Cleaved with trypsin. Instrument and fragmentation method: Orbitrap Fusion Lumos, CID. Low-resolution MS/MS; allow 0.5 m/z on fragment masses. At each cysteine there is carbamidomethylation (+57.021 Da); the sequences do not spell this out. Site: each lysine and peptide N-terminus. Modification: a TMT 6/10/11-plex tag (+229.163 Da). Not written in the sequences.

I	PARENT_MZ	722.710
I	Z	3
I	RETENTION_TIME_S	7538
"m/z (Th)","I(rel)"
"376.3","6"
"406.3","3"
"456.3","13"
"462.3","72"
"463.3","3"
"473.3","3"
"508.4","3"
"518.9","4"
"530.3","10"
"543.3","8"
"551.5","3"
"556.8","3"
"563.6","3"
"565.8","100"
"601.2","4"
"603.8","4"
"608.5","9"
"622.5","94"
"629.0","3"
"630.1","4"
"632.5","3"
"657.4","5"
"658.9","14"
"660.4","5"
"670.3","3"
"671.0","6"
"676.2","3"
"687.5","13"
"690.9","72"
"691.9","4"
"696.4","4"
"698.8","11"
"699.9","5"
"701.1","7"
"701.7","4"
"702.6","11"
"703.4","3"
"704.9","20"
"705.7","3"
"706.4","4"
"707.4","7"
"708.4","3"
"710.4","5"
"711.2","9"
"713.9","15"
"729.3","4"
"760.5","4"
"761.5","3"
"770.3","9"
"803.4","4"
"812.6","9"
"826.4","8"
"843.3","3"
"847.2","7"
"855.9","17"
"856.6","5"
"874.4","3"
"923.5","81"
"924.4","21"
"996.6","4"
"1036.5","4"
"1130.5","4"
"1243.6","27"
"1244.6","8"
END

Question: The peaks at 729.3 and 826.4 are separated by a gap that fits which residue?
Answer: Taking the difference yields 97.1, in agreement with proline (P), residue mass 97.1.

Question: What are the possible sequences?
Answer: HSFLESEALPPWSPPSR
P(correct): 99%

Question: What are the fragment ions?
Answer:
456.3: y4
543.3: y5
729.3: y6
826.4: y7
923.5: y8
462.3: y8++
1036.5: y9
518.9: y9++
530.3: b7++
1130.5: b8
565.8: b8++
1243.6: b9
622.5: b9++
671.0: b10++
812.6: b12++
855.9: b13++
996.6: b16++
696.4: b4-H2O
924.4: y8 13C
1244.6: b9 13C